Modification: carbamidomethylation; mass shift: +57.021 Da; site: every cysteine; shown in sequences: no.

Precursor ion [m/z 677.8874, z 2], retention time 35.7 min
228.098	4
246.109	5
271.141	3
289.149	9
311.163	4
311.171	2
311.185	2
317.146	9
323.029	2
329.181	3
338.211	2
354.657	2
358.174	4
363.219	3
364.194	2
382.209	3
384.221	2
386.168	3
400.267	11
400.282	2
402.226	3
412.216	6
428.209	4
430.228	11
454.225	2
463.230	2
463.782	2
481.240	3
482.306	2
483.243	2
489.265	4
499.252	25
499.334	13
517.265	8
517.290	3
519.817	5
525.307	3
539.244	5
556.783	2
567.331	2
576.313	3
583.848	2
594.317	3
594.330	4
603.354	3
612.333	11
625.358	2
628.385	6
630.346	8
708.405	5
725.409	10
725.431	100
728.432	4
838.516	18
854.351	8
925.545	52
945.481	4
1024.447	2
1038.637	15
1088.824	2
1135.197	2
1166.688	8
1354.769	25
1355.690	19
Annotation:
400.27  y3+ +PKR
499.33  y4+ +V
628.39  y5+ +E
725.43  y6+ +P
363.22  y6++
838.52  y7+ +L
925.55  y8+ +S
1038.64  y9+ +L
519.82  y9++
1166.69  y11+ +GA
583.85  y11++
246.11  b3+ +STG
317.15  b4+ +A
430.23  b5+ +L
517.27  b6+ +S
630.35  b7+ +L
482.31  y4-NH3+
708.41  y6-NH3+
228.10  b3-H2O+
412.22  b5-H2O+
499.25  b6-H2O+
612.33  b7-H2O+
289.15  a4+
489.27  a6+
1354.77  prec+
329.18  internal GALS
Rank 1: STGALSLPEVPKR
Estimated probability: 99%
Other candidates: none close
PTMs: none
Chemical formula: C59H103N17O19
Precursor mass error: -1.0 ppm
Matched intensity: 74%
Bonds covered: 9 of 12
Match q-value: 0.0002
Protein's organism: Caulobacter vibrioides
Precursor neutral mass: 1353.760 Da
Order not fixed by the main ion series: S1-T2, P11-R13

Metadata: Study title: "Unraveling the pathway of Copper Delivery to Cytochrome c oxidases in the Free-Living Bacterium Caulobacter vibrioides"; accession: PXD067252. Taxonomy: Caulobacter vibrioides NA1000. The proteins were cleaved with trypsin. Instrument used: timsTOF Pro.